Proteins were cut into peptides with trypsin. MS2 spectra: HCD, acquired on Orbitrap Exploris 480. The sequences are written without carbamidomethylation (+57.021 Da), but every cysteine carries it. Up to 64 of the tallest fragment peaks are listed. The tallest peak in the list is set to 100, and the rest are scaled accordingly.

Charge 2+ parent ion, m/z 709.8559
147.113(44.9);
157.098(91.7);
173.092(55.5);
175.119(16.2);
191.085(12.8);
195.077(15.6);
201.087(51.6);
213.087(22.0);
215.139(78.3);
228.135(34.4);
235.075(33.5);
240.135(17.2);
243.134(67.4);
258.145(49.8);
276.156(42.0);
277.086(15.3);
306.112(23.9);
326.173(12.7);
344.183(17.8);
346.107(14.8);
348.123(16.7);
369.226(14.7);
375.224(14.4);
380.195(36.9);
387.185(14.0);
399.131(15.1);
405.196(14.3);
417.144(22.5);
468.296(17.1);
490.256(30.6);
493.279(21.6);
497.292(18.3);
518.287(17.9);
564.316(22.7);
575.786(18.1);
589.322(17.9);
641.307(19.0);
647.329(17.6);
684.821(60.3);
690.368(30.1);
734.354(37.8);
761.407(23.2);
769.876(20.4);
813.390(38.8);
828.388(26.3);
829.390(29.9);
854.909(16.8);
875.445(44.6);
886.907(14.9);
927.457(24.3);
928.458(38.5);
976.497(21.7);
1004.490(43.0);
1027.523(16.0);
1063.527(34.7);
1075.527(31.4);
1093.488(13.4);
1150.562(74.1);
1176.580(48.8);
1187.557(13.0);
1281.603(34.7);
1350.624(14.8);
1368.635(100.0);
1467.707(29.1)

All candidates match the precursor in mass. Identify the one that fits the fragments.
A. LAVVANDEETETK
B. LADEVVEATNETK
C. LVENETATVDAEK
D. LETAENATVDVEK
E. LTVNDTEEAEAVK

LETAENATVDVEK, option D. Series b and y, matched ions: 1 for A, 2 for B, 2 for C, 13 for D and 2 for E.

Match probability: 99%
Fragment assignments: a2 (215.14), b2 (243.13), y2-H2O (258.15), y11 (1176.58), y1 (147.11), y8 (875.45), y9 (1004.49), y2 (276.16), y10 (1075.53), y4 (490.26), y6 (690.37), y7 (761.41), y5 (589.32), b3 (344.18), y3 (375.22), b3-H2O (326.17)